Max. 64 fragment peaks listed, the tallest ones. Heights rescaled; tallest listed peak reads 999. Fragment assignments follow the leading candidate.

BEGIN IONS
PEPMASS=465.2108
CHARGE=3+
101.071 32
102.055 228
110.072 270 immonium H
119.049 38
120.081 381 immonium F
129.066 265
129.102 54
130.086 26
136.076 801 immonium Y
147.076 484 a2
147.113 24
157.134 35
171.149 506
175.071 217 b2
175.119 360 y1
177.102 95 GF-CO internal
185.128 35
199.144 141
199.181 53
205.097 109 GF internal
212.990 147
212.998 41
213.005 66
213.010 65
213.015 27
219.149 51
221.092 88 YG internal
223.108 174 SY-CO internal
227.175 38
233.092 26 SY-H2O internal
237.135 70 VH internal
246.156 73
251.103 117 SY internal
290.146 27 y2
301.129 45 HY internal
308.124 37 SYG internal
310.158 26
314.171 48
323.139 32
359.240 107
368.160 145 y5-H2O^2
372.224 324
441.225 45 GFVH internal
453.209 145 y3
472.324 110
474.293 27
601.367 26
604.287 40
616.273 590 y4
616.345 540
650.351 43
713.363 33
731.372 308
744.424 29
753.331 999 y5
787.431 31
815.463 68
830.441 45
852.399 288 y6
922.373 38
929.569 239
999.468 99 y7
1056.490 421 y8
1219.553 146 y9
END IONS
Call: SSYGFVHYYDR
Certainty: 99%
Modified residues: none | Elemental formula: C65H84N16O19 | Mass error: +0.5 ppm | Matched intensity: 60% | Bonds covered: 9 of 10 | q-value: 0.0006 | Measured neutral mass: 1392.611 Da

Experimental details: Species sampled: Nicotiana benthamiana. The sample: material: leaf; extract: streptavidin-enriched biotinylated proteins; treatment: biotin labelling; method: Q Exactive HF, top7; pooled peak list. Cleaved with trypsin. Note that fragments of known charge are reported as if singly charged.